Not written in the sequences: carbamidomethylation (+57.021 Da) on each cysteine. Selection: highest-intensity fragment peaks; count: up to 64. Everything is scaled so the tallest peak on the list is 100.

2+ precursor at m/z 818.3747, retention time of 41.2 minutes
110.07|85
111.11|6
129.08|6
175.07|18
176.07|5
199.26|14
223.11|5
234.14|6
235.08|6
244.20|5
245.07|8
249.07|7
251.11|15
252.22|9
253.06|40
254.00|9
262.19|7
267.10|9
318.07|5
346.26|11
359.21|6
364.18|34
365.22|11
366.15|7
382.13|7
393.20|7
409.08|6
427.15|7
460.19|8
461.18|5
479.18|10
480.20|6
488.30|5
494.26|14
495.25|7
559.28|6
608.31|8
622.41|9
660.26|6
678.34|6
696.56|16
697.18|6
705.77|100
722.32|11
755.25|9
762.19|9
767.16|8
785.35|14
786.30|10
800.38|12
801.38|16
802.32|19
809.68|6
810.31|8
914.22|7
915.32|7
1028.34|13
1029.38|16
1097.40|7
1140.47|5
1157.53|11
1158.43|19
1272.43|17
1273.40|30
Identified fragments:
H immonium	110.07
y1+	175.07
a2+	199.26
y2-H2O+	244.20
y2-NH3+	245.07
y2+	262.19
b3-H2O+	346.26
b3+	364.18
b3+ isotope	365.22
b4+	479.18
y4+	494.26
b5+	608.31
b10++ or y5+	622.41
y11++	705.77
b6+	722.32
y6+	785.35
y7+	914.22
y8+	1028.34
y9-NH3+	1140.47
y9+	1157.53
y10+	1272.43
Candidate: LLHDENEYQTMSR, probability 99%
Calculated mass: 1634.7359 Da
Precursor error: -0.6 ppm
Share of listed intensity explained: 50%
Bond coverage: 9 of 12
Observed mass: 1634.735 Da
Order not fixed by the main ion series: Y8-Q9, T10-M11

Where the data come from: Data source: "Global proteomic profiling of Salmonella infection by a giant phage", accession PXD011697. The analysed material came from Salmonella phage SPN3US. The proteins were cleaved with trypsin. Instrument for these spectra: Orbitrap Fusion Lumos. Fragment m/z values are accurate only to about 0.5.